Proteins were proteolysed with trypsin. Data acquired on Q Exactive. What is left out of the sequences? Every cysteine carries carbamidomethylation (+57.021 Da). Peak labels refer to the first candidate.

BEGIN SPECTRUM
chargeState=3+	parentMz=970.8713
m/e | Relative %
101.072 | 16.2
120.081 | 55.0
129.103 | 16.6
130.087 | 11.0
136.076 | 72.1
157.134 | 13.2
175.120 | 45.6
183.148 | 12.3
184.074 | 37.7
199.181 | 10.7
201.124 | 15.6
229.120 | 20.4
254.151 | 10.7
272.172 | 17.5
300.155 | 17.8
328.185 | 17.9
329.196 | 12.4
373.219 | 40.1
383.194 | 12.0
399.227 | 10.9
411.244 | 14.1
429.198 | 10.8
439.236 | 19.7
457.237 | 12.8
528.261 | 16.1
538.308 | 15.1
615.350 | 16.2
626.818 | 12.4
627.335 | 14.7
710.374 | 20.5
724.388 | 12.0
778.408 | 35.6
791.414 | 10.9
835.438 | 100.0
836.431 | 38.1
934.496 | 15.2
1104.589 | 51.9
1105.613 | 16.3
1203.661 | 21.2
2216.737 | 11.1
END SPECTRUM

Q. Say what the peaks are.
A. immonium Y 136.076, y1 175.120, a2 201.124, b2 229.120, y2 272.172, int(VEA) 300.155, b3 328.185, y3 373.219, int(VVEA) 399.227, int(PPMI) 439.236, b4 457.237, b5 528.261, int(PPMIV) 538.308, y5 615.350, b6 627.335, b7-H2O 710.374, y6 778.408, y7 835.438, y8 934.496, y10 1104.589, y11 1203.661

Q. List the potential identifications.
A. EVVEAVTIIDTPPMIVVGLVGYIETPR
Probability correct: 99%
Runners-up: nothing close

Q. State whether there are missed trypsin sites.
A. Zero missed sites.

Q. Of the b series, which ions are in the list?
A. b2, b3, b4, b5 and b6.

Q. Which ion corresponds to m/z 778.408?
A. The peak at m/z 778.408 is y6: the last 6 residues (YIETPR), charge 1+.